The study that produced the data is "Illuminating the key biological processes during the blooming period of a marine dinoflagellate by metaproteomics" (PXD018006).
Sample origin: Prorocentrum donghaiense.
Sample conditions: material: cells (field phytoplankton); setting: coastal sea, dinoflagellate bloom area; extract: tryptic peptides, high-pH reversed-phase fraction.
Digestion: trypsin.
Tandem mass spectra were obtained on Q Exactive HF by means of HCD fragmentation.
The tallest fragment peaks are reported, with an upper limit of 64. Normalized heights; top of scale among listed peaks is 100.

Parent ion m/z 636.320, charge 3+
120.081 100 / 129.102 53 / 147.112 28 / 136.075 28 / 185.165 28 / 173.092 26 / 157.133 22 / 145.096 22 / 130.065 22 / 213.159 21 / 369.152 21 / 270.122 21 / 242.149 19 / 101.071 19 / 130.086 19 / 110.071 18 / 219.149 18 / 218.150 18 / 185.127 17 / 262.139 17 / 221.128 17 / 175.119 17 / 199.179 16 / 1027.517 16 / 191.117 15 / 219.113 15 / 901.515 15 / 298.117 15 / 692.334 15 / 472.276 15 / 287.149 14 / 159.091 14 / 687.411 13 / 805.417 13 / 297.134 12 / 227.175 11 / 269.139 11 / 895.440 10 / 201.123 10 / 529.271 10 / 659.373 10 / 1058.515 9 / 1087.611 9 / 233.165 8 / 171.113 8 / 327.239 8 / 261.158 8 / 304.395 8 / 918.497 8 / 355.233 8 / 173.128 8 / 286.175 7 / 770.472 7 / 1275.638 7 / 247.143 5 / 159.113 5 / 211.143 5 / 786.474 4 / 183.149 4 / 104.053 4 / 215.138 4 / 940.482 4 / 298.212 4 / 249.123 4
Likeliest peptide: QWAFVTFSSGHEAQLAK 0.90
Mods: none; Elemental formula: C88H127N23O25; Calculated mass: 1905.9373 Da; Cleavages seen: 6 of 16; Precursor neutral mass: 1905.938 Da
Fragment assignments: 101.07 [a1], 110.07 [immonium H], 120.08 [immonium F], 129.10 [y1-H2O], 130.09 [y1-NH3], 147.11 [y1], 159.09 [immonium W], 201.12 [y2-NH3], 218.15 [y2], 287.15 [a2], 297.13 [b2-H2O], 298.12 [b2-NH3], 369.15 [b3-NH3], 659.37 [y6], 940.48 [y9], 1027.52 [y10], 1275.64 [y12]